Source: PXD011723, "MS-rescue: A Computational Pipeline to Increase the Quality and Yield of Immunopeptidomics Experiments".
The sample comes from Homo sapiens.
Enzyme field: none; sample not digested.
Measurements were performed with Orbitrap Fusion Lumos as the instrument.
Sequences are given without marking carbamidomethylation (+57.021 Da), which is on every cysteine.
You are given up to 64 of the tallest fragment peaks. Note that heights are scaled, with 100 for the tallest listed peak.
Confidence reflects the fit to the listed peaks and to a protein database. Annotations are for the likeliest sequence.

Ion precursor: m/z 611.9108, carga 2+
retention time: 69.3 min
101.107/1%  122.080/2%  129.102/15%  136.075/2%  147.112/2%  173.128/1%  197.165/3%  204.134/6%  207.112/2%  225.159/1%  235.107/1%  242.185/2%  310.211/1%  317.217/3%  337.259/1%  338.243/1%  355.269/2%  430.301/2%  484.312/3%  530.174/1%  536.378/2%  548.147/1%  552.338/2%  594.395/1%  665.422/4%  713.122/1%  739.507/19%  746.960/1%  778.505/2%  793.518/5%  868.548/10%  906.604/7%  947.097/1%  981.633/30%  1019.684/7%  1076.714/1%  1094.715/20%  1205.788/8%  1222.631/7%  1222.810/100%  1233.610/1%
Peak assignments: a1 at 101.107; y1-H2O at 129.102; y1 at 147.112; y2 at 204.134; b2-NH3 at 225.159; b2 at 242.185; internal PVL at 310.211; y3 at 317.217; b3-H2O at 337.259; b3-NH3 at 338.243; b3 at 355.269; y4 at 430.301; b4 at 484.312; internal PVLLL at 536.378; y7 at 739.507; b7 at 793.518; y8 at 868.548; b8 at 906.604; y9 at 981.633; b9 at 1019.684; b10 at 1076.714; y10 at 1094.715; precursor at 1222.810
Best match: KLLEPVLLLGK - confident, 99%
Modifications: none
Molecular formula: C59H107N13O14
Theoretical neutral mass: 1221.8060 Da
Mass error: +0.8 ppm
Backbone bonds with an ion: 8 of 10
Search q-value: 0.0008
Species: Homo sapiens
Neutral mass: 1221.807 Da